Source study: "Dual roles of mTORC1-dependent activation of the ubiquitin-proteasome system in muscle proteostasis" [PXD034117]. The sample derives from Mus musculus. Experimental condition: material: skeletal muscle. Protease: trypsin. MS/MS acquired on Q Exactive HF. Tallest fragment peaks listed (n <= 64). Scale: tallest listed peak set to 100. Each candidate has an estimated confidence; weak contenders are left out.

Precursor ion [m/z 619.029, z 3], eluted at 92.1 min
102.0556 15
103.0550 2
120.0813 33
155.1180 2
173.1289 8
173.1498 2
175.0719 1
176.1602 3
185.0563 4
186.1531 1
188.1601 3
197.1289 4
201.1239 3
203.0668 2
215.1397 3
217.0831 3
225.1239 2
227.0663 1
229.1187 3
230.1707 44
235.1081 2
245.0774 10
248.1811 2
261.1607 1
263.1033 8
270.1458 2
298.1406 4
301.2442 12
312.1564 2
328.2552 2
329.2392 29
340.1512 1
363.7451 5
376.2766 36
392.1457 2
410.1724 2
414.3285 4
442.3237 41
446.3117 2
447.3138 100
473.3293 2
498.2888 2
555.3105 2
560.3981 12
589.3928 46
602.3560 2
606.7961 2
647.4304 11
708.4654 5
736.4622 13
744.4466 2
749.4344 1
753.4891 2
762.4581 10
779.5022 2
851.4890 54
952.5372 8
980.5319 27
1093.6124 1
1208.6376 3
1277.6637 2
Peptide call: (+229.16)-VLFFDELDSIAK(+229.16) (0.99)
Mods: a TMT 6/10/11-plex tag on the N-terminus and a TMT 6/10/11-plex tag on K12
Calculated mass: 1854.0544 Da
Share of listed intensity explained: 91%
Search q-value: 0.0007
Taxon: Mus musculus
Observed mass: 1854.065 Da
Cleavage: one end was not made by the enzyme
Order not fixed by the main ion series: none
Assigned peaks: {"376.2766": "y1", "447.3138": "y2", "560.3981": "y3", "647.4304": "y4", "762.4581": "y5", "329.2392": "b1", "442.3237": "b2", "589.3928": "b3", "736.4622": "b4", "851.4890": "b5", "980.5319": "b6", "1093.6124": "b7", "1208.6376": "b8", "744.4466": "y5-H2O", "1277.6637": "b9-H2O", "301.2442": "a1", "414.3285": "a2", "708.4654": "a4", "952.5372": "a6", "173.1289": "internal-SI-CO", "175.0719": "internal-DS-CO", "185.0563": "internal-DS-H2O", "201.1239": "internal-SI", "203.0668": "internal-DS", "217.0831": "internal-DE-CO", "227.0663": "internal-DE-H2O", "229.1187": "internal-LD", "235.1081": "internal-FD-CO", "245.0774": "internal-DE", "261.1607": "internal-LF", "263.1033": "internal-FD", "392.1457": "internal-FDE", "410.1724": "internal-FFD", "102.0556": "Imm-E", "120.0813": "Imm-F", "230.1707": "whole tag"}